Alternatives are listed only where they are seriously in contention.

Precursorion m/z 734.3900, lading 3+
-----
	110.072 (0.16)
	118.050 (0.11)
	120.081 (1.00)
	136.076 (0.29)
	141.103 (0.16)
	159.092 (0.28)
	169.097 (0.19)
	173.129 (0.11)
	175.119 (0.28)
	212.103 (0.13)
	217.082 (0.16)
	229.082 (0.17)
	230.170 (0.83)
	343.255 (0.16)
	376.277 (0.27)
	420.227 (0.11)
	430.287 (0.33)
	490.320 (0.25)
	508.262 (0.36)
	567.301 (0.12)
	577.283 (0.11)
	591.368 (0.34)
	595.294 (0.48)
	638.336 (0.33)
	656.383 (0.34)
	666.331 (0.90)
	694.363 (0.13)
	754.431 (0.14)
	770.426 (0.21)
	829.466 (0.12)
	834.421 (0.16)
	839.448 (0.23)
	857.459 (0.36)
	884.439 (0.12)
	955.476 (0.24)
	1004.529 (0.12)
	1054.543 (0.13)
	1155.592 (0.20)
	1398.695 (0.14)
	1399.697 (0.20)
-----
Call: [+229.1629]-ISPENSFLDTNYTNK[+229.1629]
Est. probability: 99%
Alternatives: -
Precursor error: +2.9 ppm
Bonds covered: 10 of 14
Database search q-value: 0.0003
Protein: RE73736p (spoon, Q7KVW1)
Location: 215-229
Organism: Drosophila melanogaster
Interpreted peaks: 120.08 F immonium, 136.08 Y immonium, 230.17 whole tag, 343.26 b(1), 376.28 y(1), 430.29 b(2), 490.32 y(2), 591.37 y(3), 656.38 b(4), 754.43 y(4), 770.43 b(5), 829.47 a(6), 839.45 b(6)-H2O, 857.46 b(6), 1004.53 b(7)

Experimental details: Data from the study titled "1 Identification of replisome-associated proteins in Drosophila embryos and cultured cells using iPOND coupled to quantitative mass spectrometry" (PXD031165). The specimen is from Drosophila melanogaster. Sample details: extract: iPOND streptavidin pull-down of EdU-labelled nascent chromatin; multiplexed conditions: EdU pulse and thymidine chase replicates. The proteins were cleaved with trypsin. Peptide fragmentation: HCD.